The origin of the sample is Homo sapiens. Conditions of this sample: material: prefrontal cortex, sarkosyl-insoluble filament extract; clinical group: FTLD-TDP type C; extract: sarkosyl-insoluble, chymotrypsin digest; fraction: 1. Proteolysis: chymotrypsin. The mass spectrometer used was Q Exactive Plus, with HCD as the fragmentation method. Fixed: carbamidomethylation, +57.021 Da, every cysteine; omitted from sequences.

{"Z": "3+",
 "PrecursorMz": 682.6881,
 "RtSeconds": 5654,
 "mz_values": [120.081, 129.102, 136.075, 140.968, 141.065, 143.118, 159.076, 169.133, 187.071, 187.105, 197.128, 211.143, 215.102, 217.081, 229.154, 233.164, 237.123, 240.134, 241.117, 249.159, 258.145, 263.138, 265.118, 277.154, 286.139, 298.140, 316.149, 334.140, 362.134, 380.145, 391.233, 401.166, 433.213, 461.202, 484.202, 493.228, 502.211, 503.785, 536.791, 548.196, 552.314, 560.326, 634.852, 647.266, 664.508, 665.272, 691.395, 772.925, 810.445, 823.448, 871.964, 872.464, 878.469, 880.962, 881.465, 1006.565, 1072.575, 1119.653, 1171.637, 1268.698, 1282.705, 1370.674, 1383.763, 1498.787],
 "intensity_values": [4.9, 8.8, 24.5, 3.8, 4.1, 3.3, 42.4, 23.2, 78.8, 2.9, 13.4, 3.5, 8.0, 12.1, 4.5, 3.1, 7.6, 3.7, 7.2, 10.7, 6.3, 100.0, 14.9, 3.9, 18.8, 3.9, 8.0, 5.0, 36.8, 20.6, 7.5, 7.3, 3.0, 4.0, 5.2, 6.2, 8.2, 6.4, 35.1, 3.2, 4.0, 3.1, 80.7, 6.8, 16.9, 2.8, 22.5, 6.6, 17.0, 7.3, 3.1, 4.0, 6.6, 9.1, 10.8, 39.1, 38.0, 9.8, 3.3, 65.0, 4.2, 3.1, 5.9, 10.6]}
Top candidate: DAVDTYIPVPARDLEKPF
Assignment confidence: 0.99
Chemical formula: C94H144N22O29
Monoisotopic mass: 2045.0470 Da
Precursor mass error: -2.2 ppm
Intensity explained: 81%
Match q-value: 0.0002
Peak identities:
120.081	imm F
136.075	imm Y
159.076	a(2)
169.133	int. PV-CO
187.071	b(2)
187.105	int. VD-CO
197.128	int. PV
211.143	int. IP
215.102	int. VD
217.081	int. DT
237.123	int. TY-CO
249.159	int. YI-CO
258.145	a(3)
263.138	y(2)
265.118	int. TY
277.154	int. YI
286.139	b(3)
298.140	int. VDT-H2O
316.149	int. VDT
362.134	int. DTY-H2O
380.145	int. DTY
391.233	y(3)
401.166	b(4)
484.202	b(5)-H2O
493.228	int. DTYI
502.211	b(5)
536.791	y(9)^2+
634.852	y(11)^2+
647.266	b(6)-H2O
665.272	b(6)
691.395	y(12)^2+
772.925	y(13)^2+
823.448	y(14)^2+
871.964	y(15)-H2O^2+
872.464	y(15)-H2O^2+ M+1
880.962	y(15)^2+
881.465	y(15)^2+ M+1
1072.575	y(9)
1171.637	y(10)
1268.698	y(11)